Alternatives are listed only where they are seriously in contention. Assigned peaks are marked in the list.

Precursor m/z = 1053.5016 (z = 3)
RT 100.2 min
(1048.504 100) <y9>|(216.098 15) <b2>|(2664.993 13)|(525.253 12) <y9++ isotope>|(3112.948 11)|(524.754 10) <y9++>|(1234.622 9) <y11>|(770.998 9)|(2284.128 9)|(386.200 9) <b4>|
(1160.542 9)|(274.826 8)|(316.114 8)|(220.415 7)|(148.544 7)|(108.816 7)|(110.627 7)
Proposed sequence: NTVADVDEK(gg)ASAALYDFSVPSSETVIC(cam)R
How sure: 60%

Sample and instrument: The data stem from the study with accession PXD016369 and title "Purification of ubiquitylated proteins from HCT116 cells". Sample species: Homo sapiens. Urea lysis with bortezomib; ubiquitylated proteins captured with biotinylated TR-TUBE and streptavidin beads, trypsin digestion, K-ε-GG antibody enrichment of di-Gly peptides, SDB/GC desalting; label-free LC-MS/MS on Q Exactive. Sample details: strain: HCT116; material: cells; health: colon carcinoma; treatment: untreated; dose: 0 M; time: 0 min; extract: di-Gly peptide enrichment of TUBE-captured ubiquitylated proteins. The protease here was trypsin. Acquisition was done on Q Exactive.